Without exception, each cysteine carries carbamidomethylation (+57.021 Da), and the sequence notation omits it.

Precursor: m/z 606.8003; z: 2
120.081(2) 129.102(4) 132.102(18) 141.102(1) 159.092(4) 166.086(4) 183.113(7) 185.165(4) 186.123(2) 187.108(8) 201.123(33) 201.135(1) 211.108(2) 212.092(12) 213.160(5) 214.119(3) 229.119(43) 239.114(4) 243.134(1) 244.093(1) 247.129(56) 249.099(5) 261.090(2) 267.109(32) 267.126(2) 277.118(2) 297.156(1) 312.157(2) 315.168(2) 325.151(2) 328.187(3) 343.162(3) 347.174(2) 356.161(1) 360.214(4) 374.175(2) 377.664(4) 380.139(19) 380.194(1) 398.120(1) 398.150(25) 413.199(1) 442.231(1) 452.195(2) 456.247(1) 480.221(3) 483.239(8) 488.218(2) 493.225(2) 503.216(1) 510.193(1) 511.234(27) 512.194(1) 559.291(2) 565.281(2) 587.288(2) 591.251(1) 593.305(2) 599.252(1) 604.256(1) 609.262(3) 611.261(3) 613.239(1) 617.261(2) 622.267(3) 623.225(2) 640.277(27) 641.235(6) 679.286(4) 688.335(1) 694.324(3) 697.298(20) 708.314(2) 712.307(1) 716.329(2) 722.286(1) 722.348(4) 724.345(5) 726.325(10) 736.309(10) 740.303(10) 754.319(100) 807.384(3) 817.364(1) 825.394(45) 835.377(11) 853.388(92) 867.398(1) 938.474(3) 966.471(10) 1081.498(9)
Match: HEMIEGGVIDL (confidence 99%)
Modified residues: none | Elemental formula: C52H85N13O18S | Share of listed intensity explained: 78% | Organism: Caenorhabditis elegans | Neutral mass: 1211.586 Da | Residues the ladder does not order: H1-E2
Peak assignments: 754.319 b7, 853.388 b8, 247.129 y2, 825.394 a8, 229.119 y2-18, 267.109 b2, 511.234 b4, 640.277 b5, 398.150 b3, 697.298 b6, 380.139 b3-18, 132.102 y1, 835.377 b8-18, 966.471 b9, 726.325 a7, 736.309 b7-18, 1081.498 b10, 483.239 a4, 213.160 int(VI), 249.099 b2-18, 239.114 a2, 185.165 int(VI-28), 377.664 b7^2, 679.286 b6-18, 360.214 y3, 214.119 int(GGV), 622.267 b5-18, 328.187 int(VID), 938.474 a9, 343.162 int(EGGV), 374.175 int(EMI), 261.090 int(EM), 493.225 b4-18, 243.134 int(IE), 244.093 int(EGG), 356.161 int(EMI-18), 503.216 int(EMIE)

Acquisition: Sampled organism(s): Caenorhabditis elegans. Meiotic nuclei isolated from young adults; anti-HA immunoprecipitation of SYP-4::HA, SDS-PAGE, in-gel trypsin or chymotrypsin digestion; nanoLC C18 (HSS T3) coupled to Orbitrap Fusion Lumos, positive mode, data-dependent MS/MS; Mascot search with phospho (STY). Experimental condition: strain: syp-4::ha(ie29); gfp::cosa-1(meIs8); genotype: HA-tagged SYP-4, GFP-tagged COSA-1; material: meiotic nuclei from germline; time: young adult (48 hours after L1); medium: peptone-enriched nematode growth medium with E. coli OP50; treatment: bait: anti-HA antibody (SYP-4::HA); extract: anti-HA immunoprecipitation, in-gel digestion. The proteins were cleaved with chymotrypsin.